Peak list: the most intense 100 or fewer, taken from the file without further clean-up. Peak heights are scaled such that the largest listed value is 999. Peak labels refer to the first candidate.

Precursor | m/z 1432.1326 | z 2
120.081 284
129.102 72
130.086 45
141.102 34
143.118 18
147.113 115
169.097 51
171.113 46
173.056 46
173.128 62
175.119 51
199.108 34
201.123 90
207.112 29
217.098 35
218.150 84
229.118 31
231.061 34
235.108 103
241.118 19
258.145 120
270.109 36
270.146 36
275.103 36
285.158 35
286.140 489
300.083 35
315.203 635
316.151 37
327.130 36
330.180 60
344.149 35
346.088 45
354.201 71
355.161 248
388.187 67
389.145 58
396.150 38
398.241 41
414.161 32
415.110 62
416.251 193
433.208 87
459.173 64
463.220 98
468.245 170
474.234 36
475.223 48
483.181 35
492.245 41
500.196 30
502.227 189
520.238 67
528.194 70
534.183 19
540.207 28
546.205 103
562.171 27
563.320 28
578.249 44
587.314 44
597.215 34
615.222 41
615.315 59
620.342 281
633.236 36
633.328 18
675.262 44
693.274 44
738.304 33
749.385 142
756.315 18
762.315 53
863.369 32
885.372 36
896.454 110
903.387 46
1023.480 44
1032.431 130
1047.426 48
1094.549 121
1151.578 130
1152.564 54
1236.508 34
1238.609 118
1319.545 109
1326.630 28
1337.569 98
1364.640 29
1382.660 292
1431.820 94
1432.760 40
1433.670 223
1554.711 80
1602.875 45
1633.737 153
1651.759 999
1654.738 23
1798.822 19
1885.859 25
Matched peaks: 147.113 (y1), 218.150 (y2), 315.203 (y3), 416.251 (y4), 563.320 (y5), 620.342 (y6), 749.385 (y7), 896.454 (y8), 1094.549 (y10), 1151.578 (y11), 1238.609 (y12), 1382.660 (y14), 1554.711 (y16), 1651.759 (y17), 1798.822 (y18), 1885.859 (y19), 173.056 (b2), 286.140 (b3), 433.208 (b4), 520.238 (b5), 633.328 (b6), 129.102 (y1-H2O), 130.086 (y1-NH3), 201.123 (y2-NH3), 398.241 (y4-H2O), 1364.640 (y14-H2O), 1633.737 (y17-H2O), 502.227 (b5-H2O), 615.315 (b6-H2O), 1047.426 (b10-H2O), 258.145 (a3), 492.245 (a5), 141.102 (internal PA-CO), 143.118 (internal GL-CO), 169.097 (internal PA), 171.113 (internal GL), 199.108 (internal PT), 207.112 (internal FS-CO), 217.098 (internal FS-H2O), 229.118 (internal LD), 231.061 (internal DD), 235.108 (internal FS), 270.109 (internal PGD), 270.146 (internal TPA), 316.151 (internal SLD), 327.130 (internal PGDG), 346.088 (internal DDD), 414.161 (internal PGDGS), 459.173 (internal LDDD), 463.220 (internal FSLD), 120.081 (Imm-F)
Suggested sequence: DGLFSLDDDSFPGDGSSGPTFEGFTPAK (very high, 99%)
PTMs: none
Chemical formula: C127H179N29O47
Order taken from the database: D1-G2, G13-D14, G15-S16, P19-T20

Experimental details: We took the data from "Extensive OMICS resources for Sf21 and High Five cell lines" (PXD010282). The study covers Spodoptera frugiperda and Trichoplusia ni. Experimental condition: strain: Sf21; material: cells; extract: tryptic peptides, high pH reversed-phase prefractionated; method: MaxQuant Andromeda peak list, HCD FTMS. Protein digestion was performed with trypsin. Charge deconvolution was applied to those fragments whose charge was readable.